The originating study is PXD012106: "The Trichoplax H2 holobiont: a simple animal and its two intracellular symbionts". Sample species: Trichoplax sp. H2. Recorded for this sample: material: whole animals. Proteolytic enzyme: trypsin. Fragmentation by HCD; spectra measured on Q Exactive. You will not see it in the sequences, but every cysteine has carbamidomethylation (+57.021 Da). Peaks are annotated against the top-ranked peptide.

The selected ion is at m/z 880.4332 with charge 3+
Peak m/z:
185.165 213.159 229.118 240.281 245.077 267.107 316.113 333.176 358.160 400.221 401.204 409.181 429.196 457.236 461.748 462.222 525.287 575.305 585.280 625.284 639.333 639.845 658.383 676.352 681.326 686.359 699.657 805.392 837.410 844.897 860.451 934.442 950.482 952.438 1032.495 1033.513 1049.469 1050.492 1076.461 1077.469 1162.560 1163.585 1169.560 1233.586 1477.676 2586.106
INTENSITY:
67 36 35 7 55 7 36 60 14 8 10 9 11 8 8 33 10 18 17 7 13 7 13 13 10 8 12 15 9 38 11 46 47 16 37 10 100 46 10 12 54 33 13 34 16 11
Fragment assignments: y_3 (333.176) | y_4 (462.222) | y_5 (575.305) | y_6 (676.352) | y_7 (805.392) | y_8 (934.442) | y_9 (1049.469) | y_10 (1162.560) | y_11 (1233.586) | y_13 (1477.676) | b_2 (213.159) | b_6 (686.359) | b_8 (950.482) | b_9^2+ (525.287) | b_11^2+ (639.333) | a_2 (185.165) | a_6 (658.383) | ID internal (229.118) | ED internal (245.077) | DEA internal (316.113) | IDE internal (358.160) | TLEG internal (401.204) | IDEA internal (429.196)
Suggested sequence: VLTKEDTYVIDEAIDEETLEGEK
Certainty: high
Next best: none
Modifications: none; Elemental formula: C114H183N25O46; Calculated monoisotopic mass: 2638.2749 Da; Precursor mass error: +1.1 ppm; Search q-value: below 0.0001; Source protein: Cytosolic fatty-acid binding proteins domain-containing protein (TRIADDRAFT_64165, B3S4H2); Order not shown by the fragments: V1-L2, T3-D6, T7-Y8, G21-K23